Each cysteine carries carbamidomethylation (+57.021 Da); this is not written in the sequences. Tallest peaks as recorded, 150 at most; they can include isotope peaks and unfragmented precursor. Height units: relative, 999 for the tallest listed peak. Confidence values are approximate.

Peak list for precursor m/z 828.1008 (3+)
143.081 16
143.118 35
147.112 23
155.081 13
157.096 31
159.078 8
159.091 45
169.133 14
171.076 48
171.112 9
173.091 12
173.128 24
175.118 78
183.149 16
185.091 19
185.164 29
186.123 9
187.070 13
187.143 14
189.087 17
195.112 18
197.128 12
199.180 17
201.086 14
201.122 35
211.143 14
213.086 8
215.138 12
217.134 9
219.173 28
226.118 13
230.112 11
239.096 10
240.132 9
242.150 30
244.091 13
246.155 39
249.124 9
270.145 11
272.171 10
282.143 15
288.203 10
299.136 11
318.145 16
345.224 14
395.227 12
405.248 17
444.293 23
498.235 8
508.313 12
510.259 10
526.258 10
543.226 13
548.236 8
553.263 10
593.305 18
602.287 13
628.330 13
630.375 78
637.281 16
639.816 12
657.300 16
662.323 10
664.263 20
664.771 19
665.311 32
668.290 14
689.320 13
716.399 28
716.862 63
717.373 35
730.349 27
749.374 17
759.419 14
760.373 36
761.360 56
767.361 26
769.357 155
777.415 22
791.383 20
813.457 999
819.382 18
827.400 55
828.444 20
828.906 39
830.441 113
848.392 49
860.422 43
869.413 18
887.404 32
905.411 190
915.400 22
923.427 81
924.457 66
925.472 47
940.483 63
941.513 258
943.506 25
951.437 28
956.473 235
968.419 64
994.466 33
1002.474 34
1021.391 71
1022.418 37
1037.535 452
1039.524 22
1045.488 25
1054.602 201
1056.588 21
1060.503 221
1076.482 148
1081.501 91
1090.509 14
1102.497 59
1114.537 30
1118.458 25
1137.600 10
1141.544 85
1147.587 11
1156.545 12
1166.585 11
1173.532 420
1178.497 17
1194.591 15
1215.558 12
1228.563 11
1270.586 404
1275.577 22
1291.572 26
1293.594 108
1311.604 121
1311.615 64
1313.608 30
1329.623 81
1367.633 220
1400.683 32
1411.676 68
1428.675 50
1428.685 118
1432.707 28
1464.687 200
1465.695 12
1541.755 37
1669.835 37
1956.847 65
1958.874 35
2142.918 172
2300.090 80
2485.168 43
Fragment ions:
171.076 b2-H2O
175.118 y1
189.087 b2
226.118 internal-PGA
288.203 y2
299.136 internal-PSN
318.145 b3-H2O
526.258 internal-PSNQV
665.311 b12²⁺
716.399 y6
769.357 b6
813.457 y7
848.392 b7-H2O
905.411 b8-H2O
923.427 b8
941.513 y8
994.466 b9
1039.524 b19-H2O²⁺
1054.602 y9
1141.544 b10
1147.587 y20²⁺
1228.563 b11
1311.615 b12-H2O
1329.623 b12
1400.683 a13
1411.676 b13-NH3
1428.685 b13
1541.755 b14
1669.835 b15
Sequences that fit:
* STFNYRPGAFSTVLQPSNQVLR - high, 99%
Mods: none; Calculated mass: 2481.2765 Da; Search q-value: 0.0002

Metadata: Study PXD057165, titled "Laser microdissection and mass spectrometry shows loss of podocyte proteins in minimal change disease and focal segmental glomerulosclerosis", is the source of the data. Taxon: Homo sapiens. Experimental condition: material: kidney glomeruli (laser-microdissected, FFPE biopsy); clinical group: membranous nephropathy. The proteins had been digested by trypsin. Instrument: Q Exactive.